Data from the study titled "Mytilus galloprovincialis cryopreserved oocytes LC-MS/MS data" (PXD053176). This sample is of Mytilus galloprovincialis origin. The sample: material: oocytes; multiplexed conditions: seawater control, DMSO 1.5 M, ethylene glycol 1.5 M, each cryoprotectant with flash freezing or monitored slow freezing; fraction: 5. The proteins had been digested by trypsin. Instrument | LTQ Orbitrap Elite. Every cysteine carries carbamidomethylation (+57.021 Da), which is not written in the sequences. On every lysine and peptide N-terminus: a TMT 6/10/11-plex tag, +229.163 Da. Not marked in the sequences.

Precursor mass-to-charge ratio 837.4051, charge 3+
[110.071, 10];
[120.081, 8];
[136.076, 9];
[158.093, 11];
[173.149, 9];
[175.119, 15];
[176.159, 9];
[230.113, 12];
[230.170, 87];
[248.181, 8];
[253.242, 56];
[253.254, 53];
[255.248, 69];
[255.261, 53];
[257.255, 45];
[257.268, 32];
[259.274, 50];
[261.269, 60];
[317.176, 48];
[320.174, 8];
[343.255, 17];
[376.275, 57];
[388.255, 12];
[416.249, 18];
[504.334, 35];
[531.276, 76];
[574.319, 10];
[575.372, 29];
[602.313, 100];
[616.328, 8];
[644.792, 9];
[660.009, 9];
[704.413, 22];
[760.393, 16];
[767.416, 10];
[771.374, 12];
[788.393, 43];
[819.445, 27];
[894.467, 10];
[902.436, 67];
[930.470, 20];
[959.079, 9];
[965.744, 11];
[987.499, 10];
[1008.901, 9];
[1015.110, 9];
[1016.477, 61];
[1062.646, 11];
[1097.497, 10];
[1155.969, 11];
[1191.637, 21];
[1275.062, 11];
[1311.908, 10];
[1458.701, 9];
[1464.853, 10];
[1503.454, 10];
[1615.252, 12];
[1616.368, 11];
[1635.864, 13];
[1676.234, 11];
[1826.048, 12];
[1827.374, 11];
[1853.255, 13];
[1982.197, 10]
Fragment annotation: 376.275 = y1 +K | 504.334 = y2 +Q | 575.372 = y3 +A | 704.413 = y4 +E | 819.445 = y5 +D | 416.249 = b1 +W | 531.276 = b2 +D | 602.313 = b3 +A | 788.393 = b4 +W | 902.436 = b5 +N | 1016.477 = b6 +N | 930.470 = y6-NH3 | 388.255 = a1 | 574.319 = a3 | 760.393 = a4 | 230.170 = whole tag
Peptide matches:
* WDAWNNLSDMTQDEAQK: almost certain
Mods: only the fixed ones
Cleavages seen: 11 of 16
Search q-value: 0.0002
Source protein: Peroxisomal 3,2-trans-enoyl-CoA isomerase (MGAL_10B014158, A0A8B6FNX0)
Location: 101-117
Organism: Mytilus galloprovincialis
Order taken from the database: L7-Q12